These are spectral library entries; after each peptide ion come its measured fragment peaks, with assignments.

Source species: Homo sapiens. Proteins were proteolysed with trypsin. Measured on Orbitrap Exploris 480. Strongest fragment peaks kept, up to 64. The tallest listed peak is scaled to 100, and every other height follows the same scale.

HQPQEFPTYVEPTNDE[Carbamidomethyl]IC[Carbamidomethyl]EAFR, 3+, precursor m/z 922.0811
	110.072, 5 (Imm-H)
	120.081, 10 (Imm-F)
	136.076, 55 (Imm-Y)
	155.094, 5
	159.081, 8
	171.111, 11 (internal PT-CO)
	173.101, 4
	175.119, 8 (y1)
	181.096, 11 (internal PT-H2O)
	199.107, 10 (internal PT)
	226.118, 4 (internal QP)
	235.144, 5
	249.102, 4
	263.136, 3
	266.125, 15 (b2)
	322.187, 6 (y2)
	344.162, 4 (internal PTY-H2O)
	355.162, 5 (internal PQE)
	362.170, 4 (internal PTY)
	393.225, 9 (y3)
	428.178, 6 (internal PTND)
	474.223, 9 (b8-H2O++)
	483.227, 5 (b8++)
	491.236, 3 (b4)
	502.230, 10 (internal PQEF)
	522.256, 8
	539.212, 4
	541.757, 6
	555.754, 12 (b9-H2O++)
	564.760, 3 (b9++)
	590.282, 6 (internal PTYVE)
	614.253, 4
	620.278, 15 (b5)
	676.301, 4
	682.298, 31 (y5)
	695.803, 6 (y11-H2O++)
	704.812, 38 (y11++)
	739.353, 4 (a6)
	767.347, 48 (b6)
	795.382, 19 (y6)
	863.393, 4
	906.414, 4
	947.437, 36 (b8-H2O)
	962.459, 5
	965.447, 22 (b8)
	981.446, 18 (y7)
	1091.504, 6
	1096.472, 16 (y8)
	1100.516, 4 (a9)
	1110.498, 6 (b9-H2O)
	1128.510, 32 (b9)
	1153.493, 3
	1199.585, 3 (a10)
	1210.515, 23 (y9)
	1227.579, 17 (b10)
	1311.564, 17 (y10)
	1321.543, 6
	1351.594, 19
	1356.621, 25 (b11)
	1390.597, 12 (y11-H2O)
	1408.615, 100 (y11)
	1519.642, 9 (y12-H2O)
	1537.658, 22 (y12)
	1636.726, 6 (y13)
Estimated confidence: very likely
Not ruled out: HQPQEFPTYVEPTND[Carbamidomethyl]EIC[Carbamidomethyl]EAFR - long shot